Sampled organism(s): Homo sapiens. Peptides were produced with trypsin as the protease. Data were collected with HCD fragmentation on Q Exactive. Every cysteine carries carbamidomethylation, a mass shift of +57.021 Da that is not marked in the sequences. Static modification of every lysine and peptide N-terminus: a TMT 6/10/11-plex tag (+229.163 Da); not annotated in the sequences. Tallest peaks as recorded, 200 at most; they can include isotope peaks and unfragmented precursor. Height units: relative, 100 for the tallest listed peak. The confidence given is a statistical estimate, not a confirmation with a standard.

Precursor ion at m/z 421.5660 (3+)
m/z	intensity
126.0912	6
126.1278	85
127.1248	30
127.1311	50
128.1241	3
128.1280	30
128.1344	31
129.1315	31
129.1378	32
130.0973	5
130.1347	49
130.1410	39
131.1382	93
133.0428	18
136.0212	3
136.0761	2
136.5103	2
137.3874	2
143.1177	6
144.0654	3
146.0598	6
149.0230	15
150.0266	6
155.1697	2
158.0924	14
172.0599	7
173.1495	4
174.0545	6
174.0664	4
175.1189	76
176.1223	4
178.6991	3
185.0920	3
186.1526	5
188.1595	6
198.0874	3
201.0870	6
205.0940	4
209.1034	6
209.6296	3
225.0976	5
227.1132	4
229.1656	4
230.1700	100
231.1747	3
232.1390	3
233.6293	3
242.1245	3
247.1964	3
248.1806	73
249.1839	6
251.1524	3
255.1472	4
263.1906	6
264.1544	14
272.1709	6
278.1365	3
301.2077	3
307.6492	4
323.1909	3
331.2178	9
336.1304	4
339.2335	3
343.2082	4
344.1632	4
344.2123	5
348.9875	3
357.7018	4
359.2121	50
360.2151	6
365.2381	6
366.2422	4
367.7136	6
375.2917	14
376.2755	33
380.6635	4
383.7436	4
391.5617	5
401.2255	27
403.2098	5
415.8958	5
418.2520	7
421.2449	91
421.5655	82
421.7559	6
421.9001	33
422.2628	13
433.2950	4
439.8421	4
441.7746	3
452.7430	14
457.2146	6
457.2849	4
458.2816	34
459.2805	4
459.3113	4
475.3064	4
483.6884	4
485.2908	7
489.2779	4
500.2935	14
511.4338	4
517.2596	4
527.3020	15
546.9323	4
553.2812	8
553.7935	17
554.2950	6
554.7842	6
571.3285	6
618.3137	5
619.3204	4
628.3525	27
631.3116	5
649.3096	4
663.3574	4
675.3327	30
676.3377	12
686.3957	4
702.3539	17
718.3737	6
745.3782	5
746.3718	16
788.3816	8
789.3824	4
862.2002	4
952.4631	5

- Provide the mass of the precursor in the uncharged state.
  The neutral mass is 1261.676 Da, from (m/z − 1.00728) × 3.

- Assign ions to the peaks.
  175.1189 y1 +R | 331.2178 y2 +R | 418.2520 y3 +S | 209.6296 y3(2+) | 323.1909 y6(2+) +GAV | 403.2098 y7(2+) +C | 452.7430 y8(2+) +V | 359.2121 b1 +E | 458.2816 b2 +V | 618.3137 b3 +C | 675.3327 b4 +G | 746.3718 b5 +A | 158.0924 y1-NH3 | 401.2255 y3-NH3 | 500.2935 y4-NH3 | 571.3285 y5-NH3 | 628.3525 y6-NH3 | 788.3816 y7-NH3 | 718.3737 a5 | 421.5655 precursor(3+) | 343.2082 internal-VSR | 133.0428 Imm-C(cam) | 230.1700 intact tag | 126.1278 reporter | 127.1248 reporter | 127.1311 reporter | 128.1241 reporter | 128.1280 reporter | 128.1344 reporter | 129.1315 reporter | 129.1378 reporter | 130.1347 reporter | 130.1410 reporter | 131.1382 reporter | 176.1223 y1 isotope | 231.1747 intact tag isotope | 360.2151 b1 isotope | 421.9001 precursor(3+) isotope | 459.2805 b2 isotope | 619.3204 b3 isotope | 676.3377 b4 isotope | 789.3824 y7-NH3 isotope

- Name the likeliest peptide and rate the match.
  1. EVCGAVSRR, 0.99